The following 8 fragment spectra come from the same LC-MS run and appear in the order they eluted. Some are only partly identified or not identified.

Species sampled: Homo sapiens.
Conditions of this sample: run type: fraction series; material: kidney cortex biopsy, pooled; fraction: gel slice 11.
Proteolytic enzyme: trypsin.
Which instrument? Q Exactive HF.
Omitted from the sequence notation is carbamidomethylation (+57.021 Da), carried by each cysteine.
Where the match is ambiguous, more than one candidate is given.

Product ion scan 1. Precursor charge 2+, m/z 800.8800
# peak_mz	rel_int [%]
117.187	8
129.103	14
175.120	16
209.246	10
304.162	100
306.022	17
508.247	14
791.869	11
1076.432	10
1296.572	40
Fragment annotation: 175.120 (y1 +R), 304.162 (y2 +E), 1296.572 (b10), 791.869 (precursor-NH3²⁺)
Best hit: TYERTCEKVEER selected as M+1
Chance of being right: 45%
Not ruled out: something else (55%)

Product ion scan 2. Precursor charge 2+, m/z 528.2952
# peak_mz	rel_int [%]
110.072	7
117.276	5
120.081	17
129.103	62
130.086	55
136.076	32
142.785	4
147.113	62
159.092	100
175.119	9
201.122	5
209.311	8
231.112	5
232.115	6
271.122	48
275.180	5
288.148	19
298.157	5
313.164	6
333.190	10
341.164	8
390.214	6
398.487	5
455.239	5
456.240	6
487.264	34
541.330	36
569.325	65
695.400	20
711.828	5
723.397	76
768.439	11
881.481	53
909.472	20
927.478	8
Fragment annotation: 147.113 (y1 +K), 333.190 (y2 +W), 390.214 (y3 +G), 487.264 (y4 +P), 768.439 (y7 +PAL), 288.148 (b2 +MR), 456.240 (b4 +PA), 569.325 (b5 +L), 723.397 (b7 +PG), 909.472 (b8 +W), 455.239 (b8²⁺), 129.103 (y1-H2O), 130.086 (y1-NH3), 271.122 (b2-NH3), 541.330 (a5), 695.400 (a7), 881.481 (a8), 159.092 (imm(W))
Best hit: MRPALPGWK
Chance of being right: 99%
Not ruled out: -
Monoisotopic mass: 1054.5746 Da
Precursor error: +1.2 ppm
Explained intensity: 83%
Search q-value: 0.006
Protein: Phosphoenolpyruvate carboxykinase [GTP], mitochondrial (PCK2, Q16822)

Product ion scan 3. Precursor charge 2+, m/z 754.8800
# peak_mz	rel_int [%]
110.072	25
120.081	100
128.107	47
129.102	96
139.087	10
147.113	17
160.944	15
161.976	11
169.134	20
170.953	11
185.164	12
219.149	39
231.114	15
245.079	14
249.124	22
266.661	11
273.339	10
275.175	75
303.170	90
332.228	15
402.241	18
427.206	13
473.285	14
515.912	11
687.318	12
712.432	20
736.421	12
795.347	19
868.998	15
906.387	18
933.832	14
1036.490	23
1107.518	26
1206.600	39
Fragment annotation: 147.113 (y1 +K), 332.228 (y3 +KG), 795.347 (y7), 1036.490 (y9 +LQ), 1107.518 (y10 +A), 1206.600 (y11 +V), 303.170 (b2 +[+42.0106]-LF), 402.241 (b3 +V), 129.102 (y1-H2O), 906.387 (y8-NH3), 128.107 (a1), 275.175 (a2), 120.081 (imm(F))
Best hit: [+42.0106]-LFVALQGCMDKGK
Chance of being right: 50%
Not ruled out: something else (50%)

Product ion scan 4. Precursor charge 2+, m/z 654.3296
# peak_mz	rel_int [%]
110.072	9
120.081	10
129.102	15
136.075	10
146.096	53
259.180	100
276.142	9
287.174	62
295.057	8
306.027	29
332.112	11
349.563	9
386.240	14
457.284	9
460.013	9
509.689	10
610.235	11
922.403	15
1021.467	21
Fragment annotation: 610.235 (y5), 922.403 (y8 +ALQ), 1021.467 (y9 +V), 287.174 (b2 +[+26.0157]-LF), 386.240 (b3 +V), 457.284 (b4 +A), 129.102 (y1-H2O), 259.180 (a2), 120.081 (imm(F))
Best hit: [+26.0157]-LFVALQGCMDK
Chance of being right: 35%
Not ruled out: something else (65%)

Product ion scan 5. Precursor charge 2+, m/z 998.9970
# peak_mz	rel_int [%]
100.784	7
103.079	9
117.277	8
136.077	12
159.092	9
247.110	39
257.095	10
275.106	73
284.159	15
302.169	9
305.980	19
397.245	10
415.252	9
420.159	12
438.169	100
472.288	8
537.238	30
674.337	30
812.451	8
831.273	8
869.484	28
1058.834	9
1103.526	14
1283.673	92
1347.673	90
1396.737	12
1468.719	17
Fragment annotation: 472.288 (y4), 869.484 (y9), 1347.673 (y13), 674.337 (y13²⁺), 275.106 (b2 +[+42.0106]-TM), 438.169 (b3 +Y), 537.238 (b4 +V), 1283.673 (y13-CH4SO), 257.095 (b2-H2O), 420.159 (b3-H2O), 247.110 (a2), 136.077 (imm(Y))
Best hit: [+42.0106]-TMYVLPFSM[+15.9949]GPVGSPLSR
Chance of being right: 35%
Not ruled out: something else (65%)

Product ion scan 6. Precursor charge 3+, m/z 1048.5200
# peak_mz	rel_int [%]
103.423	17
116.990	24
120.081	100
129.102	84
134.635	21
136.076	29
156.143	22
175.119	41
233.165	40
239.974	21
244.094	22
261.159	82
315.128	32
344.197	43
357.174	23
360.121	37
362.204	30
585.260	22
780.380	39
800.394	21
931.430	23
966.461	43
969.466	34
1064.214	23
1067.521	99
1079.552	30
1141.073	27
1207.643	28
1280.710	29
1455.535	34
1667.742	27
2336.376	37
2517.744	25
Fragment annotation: 175.119 (y1 +R), 780.380 (y6), 966.461 (y7 +W), 1079.552 (y8 +L), 1207.643 (y9 +K), 969.466 (y15²⁺), 1067.521 (y17²⁺ +PV), 1141.073 (y18²⁺ +F), 261.159 (b2 +IF), 362.204 (b3 +T), 344.197 (b3-H2O), 233.165 (a2), 244.094 (int NE), 585.260 (int PVSWD), 120.081 (imm(F))
Best hit: IFTLGNSEFPVSWDNEVKLWTFLEDR selected as M+1
Chance of being right: 60%
Not ruled out: IFTLGN[+0.9840]SEFPVSWDNEVKLWTFLEDR (30%)
A deamidated peptide is hard to tell from a heavier isotope of the unmodified one.
Protein: Actin-histidine N-methyltransferase (SETD3, Q86TU7)

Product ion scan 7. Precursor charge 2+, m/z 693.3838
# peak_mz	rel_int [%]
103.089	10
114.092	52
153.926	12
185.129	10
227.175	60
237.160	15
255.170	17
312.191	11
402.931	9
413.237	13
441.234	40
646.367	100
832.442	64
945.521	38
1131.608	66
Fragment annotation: 646.367 (y6), 832.442 (y7 +W), 945.521 (y8 +L), 1131.608 (y10 +GE), 255.170 (b2 +[+42.0106]-VL), 312.191 (b3 +G), 441.234 (b4 +E), 237.160 (b2-H2O), 114.092 (a1), 227.175 (a2), 413.237 (a4)
Best hit: [+42.0106]-VLGELWPLFGGR
Chance of being right: 35%
Not ruled out: something else (65%)

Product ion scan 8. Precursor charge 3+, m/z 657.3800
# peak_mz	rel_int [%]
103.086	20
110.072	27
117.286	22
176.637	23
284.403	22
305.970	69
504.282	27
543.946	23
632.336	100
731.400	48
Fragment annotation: no assignments
Best hit: unassigned